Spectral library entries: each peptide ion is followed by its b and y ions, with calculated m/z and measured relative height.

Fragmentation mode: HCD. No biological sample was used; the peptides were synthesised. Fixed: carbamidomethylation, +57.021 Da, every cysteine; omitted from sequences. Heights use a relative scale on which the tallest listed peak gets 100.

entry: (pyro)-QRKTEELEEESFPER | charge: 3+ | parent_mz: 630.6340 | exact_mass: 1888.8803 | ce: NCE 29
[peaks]
175.12 [55.0](y1) 201.11 [9.0](y3^2) 268.14 [4.0](b2) 274.64 [5.0](y4^2) 304.16 [5.0](y2) 378.19 [9.0](b6^2) 401.21 [88.0](y3) 434.73 [28.0](b7^2)
497.28 [4.0](b4) 499.25 [32.0](b8^2) 548.28 [40.0](y4) 563.77 [34.0](b9^2) 626.33 [13.0](b5) 628.29 [31.0](b10^2) 635.31 [100.0](y5) 671.81 [11.0](b11^2)
745.34 [4.0](b12^2) 755.37 [36.0](b6) 764.36 [53.0](y6) 868.45 [16.0](b7) 893.40 [68.0](y7) 997.49 [21.0](b8) 1022.44 [37.0](y8) 1126.54 [7.0](b9)
1135.53 [3.0](y9)

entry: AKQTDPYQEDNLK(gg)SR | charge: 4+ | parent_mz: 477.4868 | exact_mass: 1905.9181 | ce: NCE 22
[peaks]
175.12 [3.0](y1) 200.14 [5.0](b2) 252.65 [3.0](y3^2) 262.15 [31.0](y2) 272.64 [37.0](b5^2) 309.19 [5.0](y4^2) 321.17 [20.0](b6^2) 328.20 [3.0](b3)
366.21 [5.0](y5^2) 368.52 [5.0](y8^3) 402.70 [11.0](b7^2) 422.87 [2.0](y9^3) 423.73 [4.0](y6^2) 429.25 [9.0](b4) 455.22 [58.0](y10^3) 466.73 [9.0](b8^2)
488.25 [17.0](y7^2) 493.57 [5.0](y11^3) 504.29 [35.0](y3) 527.25 [4.0](y12^3) 531.25 [2.0](b9^2) 544.27 [100.0](b5) 552.28 [59.0](y8^2) 588.76 [2.0](b10^2)
612.63 [2.0](y14^3) 617.37 [7.0](y4) 633.81 [24.0](y9^2) 641.33 [22.0](b6) 645.78 [6.0](b11^2) 682.33 [67.0](y10^2) 702.33 [3.0](b12^2) 731.42 [5.0](y5)
739.85 [2.0](y11^2) 804.39 [9.0](b7) 846.44 [7.0](y6) 975.49 [5.0](y7) 1103.54 [3.0](y8)

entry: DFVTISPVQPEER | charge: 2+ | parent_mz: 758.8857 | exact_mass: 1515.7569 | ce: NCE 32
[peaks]
175.12 [9.0](y1) 263.10 [73.0](b2) 304.16 [11.0](y2) 362.17 [21.0](b3) 427.72 [5.0](y7^2) 463.22 [19.0](b4) 471.24 [5.0](y8^2) 530.26 [28.0](y4)
576.30 [2.0](b5) 658.32 [7.0](y5) 663.33 [2.0](b6) 757.38 [4.0](y6) 854.44 [72.0](y7) 941.47 [100.0](y8) 1054.55 [24.0](y9) 1155.60 [33.0](y10)
1254.67 [3.0](y11)

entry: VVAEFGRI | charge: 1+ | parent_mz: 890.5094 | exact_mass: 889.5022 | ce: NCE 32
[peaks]
199.14 [36.0](b2) 270.18 [32.0](b3) 345.22 [13.0](y3) 399.22 [50.0](b4) 492.29 [100.0](y4) 546.29 [10.0](b5) 759.41 [44.0](b7)

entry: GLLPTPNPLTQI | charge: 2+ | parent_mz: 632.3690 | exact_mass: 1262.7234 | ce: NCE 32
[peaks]
132.10 [26.0](y1) 171.11 [90.0](b2) 260.16 [36.0](y2) 284.20 [58.0](b3) 361.21 [39.0](y3) 381.25 [8.0](b4) 482.30 [11.0](b5) 571.34 [100.0](y5)
685.39 [9.0](y6) 693.39 [26.0](b7) 782.44 [67.0](y7) 790.45 [9.0](b8) 883.49 [11.0](y8) 903.53 [12.0](b9) 980.54 [90.0](y9) 1004.58 [9.0](b10)
1132.64 [6.0](b11)

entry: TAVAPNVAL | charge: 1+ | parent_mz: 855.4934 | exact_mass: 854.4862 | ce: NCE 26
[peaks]
173.09 [1.0](b2) 272.16 [9.0](b3) 343.20 [8.0](b4) 440.25 [1.0](b5) 513.30 [100.0](y5) 554.29 [10.0](b6) 584.34 [24.0](y6) 653.36 [33.0](b7)
683.41 [2.0](y7) 724.40 [14.0](b8)

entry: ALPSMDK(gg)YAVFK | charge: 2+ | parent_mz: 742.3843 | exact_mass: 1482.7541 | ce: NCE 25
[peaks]
147.11 [1.0](y1) 185.13 [3.0](b2) 294.18 [3.0](y2) 650.32 [100.0](y10^2) 706.87 [2.0](y11^2) 869.49 [1.0](y6) 984.51 [2.0](y7) 1115.56 [2.0](y8)
1190.59 [1.0](b10) 1202.59 [2.0](y9) 1299.64 [9.0](y10)

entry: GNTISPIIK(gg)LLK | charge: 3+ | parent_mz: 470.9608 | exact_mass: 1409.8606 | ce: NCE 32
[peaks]
147.11 [32.0](y1) 172.07 [29.0](b2) 187.14 [38.0](y3^2) 260.20 [28.0](y2) 273.12 [14.0](b3) 308.21 [2.0](y4^2) 364.76 [8.0](y5^2) 373.28 [30.0](y3)
386.20 [2.0](b4) 421.30 [2.0](y6^2) 469.82 [57.0](y7^2) 473.24 [4.0](b5) 513.34 [20.0](y8^2) 570.29 [3.0](b6) 615.42 [94.0](y4) 683.37 [1.0](b7)
728.50 [100.0](y5) 841.59 [23.0](y6) 938.64 [25.0](y7) 1025.67 [24.0](y8)

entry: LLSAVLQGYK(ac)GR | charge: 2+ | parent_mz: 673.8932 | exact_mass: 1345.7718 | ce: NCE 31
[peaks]
175.12 [2.0](y1) 227.18 [25.0](b2) 232.14 [9.0](y2) 314.21 [11.0](b3) 375.70 [2.0](y6^2) 385.24 [11.0](b4) 402.25 [8.0](y3) 432.24 [3.0](y7^2)
481.77 [1.0](y8^2) 484.31 [15.0](b5) 565.31 [9.0](y4) 597.40 [3.0](b6) 622.33 [67.0](y5) 750.39 [61.0](y6) 863.47 [100.0](y7) 962.54 [36.0](y8)
1033.58 [16.0](y9) 1120.61 [61.0](y10) 1233.69 [3.0](y11)

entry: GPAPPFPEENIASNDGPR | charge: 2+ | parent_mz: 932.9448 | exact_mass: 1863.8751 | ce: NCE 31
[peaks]
155.08 [4.8](b2) 226.12 [6.3](b3) 323.17 [4.8](b4) 329.19 [27.0](y3) 567.29 [11.1](b6) 649.80 [4.8](y12^2) 716.33 [3.2](y7) 723.34 [3.2](y13^2)
771.86 [1.6](y14^2) 820.39 [100.0](y15^2) 943.46 [3.2](y9) 1072.50 [1.6](y10) 1298.60 [17.5](y12) 1542.72 [3.2](y14)

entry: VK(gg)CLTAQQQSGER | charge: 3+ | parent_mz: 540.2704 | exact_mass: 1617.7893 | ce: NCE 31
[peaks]
175.12 [20.0](y1) 224.61 [2.0](y4^2) 288.64 [3.0](y5^2) 304.16 [4.0](y2) 342.21 [11.0](b2) 352.67 [4.0](y6^2) 358.69 [19.0](b5^2) 361.18 [30.0](y3)
394.21 [10.0](b6^2) 416.70 [4.0](y7^2) 448.22 [100.0](y4) 452.22 [2.0](y8^2) 458.24 [10.0](b7^2) 502.24 [14.0](b3) 522.27 [7.0](b8^2) 576.27 [90.0](y5)
615.33 [21.0](b4) 639.30 [4.0](y11^2) 704.33 [88.0](y6) 716.38 [36.0](b5) 760.37 [2.0](y12^2) 787.41 [35.0](b6) 832.39 [27.0](y7) 903.43 [14.0](y8)
915.47 [18.0](b7) 1004.48 [5.0](y9) 1043.53 [4.0](b8)

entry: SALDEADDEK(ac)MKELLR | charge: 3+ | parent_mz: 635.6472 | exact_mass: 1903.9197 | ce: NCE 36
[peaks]
159.08 [89.0](b2) 175.12 [59.0](y1) 272.16 [13.0](b3) 288.20 [26.0](y2) 387.19 [8.0](b4) 395.24 [2.0](y6^2) 401.29 [51.0](y3) 480.29 [30.0](y7^2)
530.33 [70.0](y4) 544.81 [36.0](y8^2) 602.32 [56.0](y9^2) 658.42 [75.0](y5) 659.84 [57.0](y10^2) 695.36 [79.0](y11^2) 759.88 [49.0](y12^2) 789.47 [100.0](y6)
817.39 [79.0](y13^2) 873.93 [18.0](y14^2) 959.57 [53.0](y7) 1088.61 [27.0](y8) 1203.64 [28.0](y9) 1318.67 [30.0](y10) 1389.70 [17.0](y11) 1518.75 [2.0](y12)

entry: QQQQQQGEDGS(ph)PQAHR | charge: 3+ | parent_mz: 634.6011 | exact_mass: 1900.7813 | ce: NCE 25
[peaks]
175.12 [11.0](y1) 257.12 [46.0](b2) 304.67 [56.0](y5^2) 312.18 [11.0](y2) 383.21 [14.0](y3) 385.18 [31.0](b3) 388.17 [4.0](y6^2) 416.68 [23.0](y7^2)
474.19 [27.0](y8^2) 513.24 [15.0](b4) 538.71 [8.0](y9^2) 567.22 [100.0](y10^2) 608.33 [31.0](y5) 631.25 [43.0](y11^2) 641.30 [12.0](b5) 695.28 [40.0](y12^2)
759.31 [32.0](y13^2) 769.36 [7.0](b6) 775.32 [6.0](y6) 823.34 [30.0](y14^2) 832.35 [14.0](y7) 864.34 [2.0](b15^2) 947.37 [17.0](y8) 955.42 [2.0](b8)
1070.45 [4.0](b9) 1133.44 [11.0](y10)

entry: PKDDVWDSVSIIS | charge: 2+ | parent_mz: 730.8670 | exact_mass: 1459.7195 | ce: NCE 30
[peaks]
106.05 [3.1](y1) 219.13 [95.9](y2) 226.15 [15.5](b2) 332.22 [3.1](y3) 341.18 [4.1](b3) 428.70 [4.1](b7^2) 456.21 [13.4](b4) 472.21 [10.3](b8^2)
521.75 [9.3](b9^2) 555.28 [43.3](b5) 565.26 [53.6](b10^2) 621.80 [14.4](b11^2) 678.35 [5.2](b12^2) 741.36 [35.1](b6) 856.38 [35.1](b7) 943.42 [40.2](b8)
1042.48 [42.3](b9) 1129.52 [78.4](b10) 1242.60 [100.0](b11)